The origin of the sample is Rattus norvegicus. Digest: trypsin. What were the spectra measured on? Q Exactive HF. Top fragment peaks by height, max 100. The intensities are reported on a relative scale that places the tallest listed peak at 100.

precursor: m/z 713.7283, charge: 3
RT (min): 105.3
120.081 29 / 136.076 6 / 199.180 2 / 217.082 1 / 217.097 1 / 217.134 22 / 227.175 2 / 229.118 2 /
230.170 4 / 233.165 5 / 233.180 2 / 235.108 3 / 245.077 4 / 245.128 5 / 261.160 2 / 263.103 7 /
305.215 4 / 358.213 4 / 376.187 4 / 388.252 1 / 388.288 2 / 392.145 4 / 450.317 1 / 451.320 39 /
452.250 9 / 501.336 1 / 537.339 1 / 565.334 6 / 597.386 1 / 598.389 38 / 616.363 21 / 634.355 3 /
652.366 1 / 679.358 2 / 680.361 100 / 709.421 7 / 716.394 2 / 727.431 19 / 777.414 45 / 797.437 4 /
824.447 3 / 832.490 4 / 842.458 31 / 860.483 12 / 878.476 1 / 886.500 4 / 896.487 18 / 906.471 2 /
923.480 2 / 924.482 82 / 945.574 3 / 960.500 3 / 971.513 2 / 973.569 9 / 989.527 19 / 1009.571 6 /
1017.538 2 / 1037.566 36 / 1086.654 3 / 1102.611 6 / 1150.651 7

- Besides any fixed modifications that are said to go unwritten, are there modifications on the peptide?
  The answer is yes: a TMTpro tag on the N-terminus, oxidation on M1 and a TMTpro tag on K12.

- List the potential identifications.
  [TMTpro]-M[Oxidation]LDPFLLFDEFK[TMTpro]
Conf.: very strong, 99%

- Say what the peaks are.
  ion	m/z
b3	680.361
b5	924.482
b4	777.414
y1	451.320
y2	598.389
b6	1037.566
y4	842.458
F immonium	120.081
internal PF-CO	217.134
b3-CH4SO	616.363
y3	727.431
y5	989.527
a5	896.487
b5-CH4SO	860.483
b1	452.250
b6-CH4SO	973.569
internal FD	263.103
y3-H2O	709.421
b7	1150.651
a6	1009.571
b2	565.334
y6	1102.611
internal PF	245.128
internal FL-CO	233.165
internal PFL	358.213
internal FDE	392.145
internal LFD	376.187
intact tag	305.215
internal DE	245.077
y4-H2O	824.447
internal FD-CO	235.108
b7-CH4SO	1086.654
internal FL	261.160
y5-H2O	971.513
internal LL-CO	199.180
internal LD	229.118
b5-H2O	906.471
internal LL	227.175
a3	652.366
b2-CH4SO	501.336
internal DE-CO	217.082
a2	537.339

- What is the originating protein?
  Pirin (Pir, Q5M827), residues 35 to 46 (not unique: other genes encoding it, 1).

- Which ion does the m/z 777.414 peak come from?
  m/z 777.414 is identified as b4, representing the first 4 residues (MLDP), charge 1+.

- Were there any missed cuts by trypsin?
  None were missed.

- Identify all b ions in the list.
  b1, b2, b3, b4, b5, b6 and b7.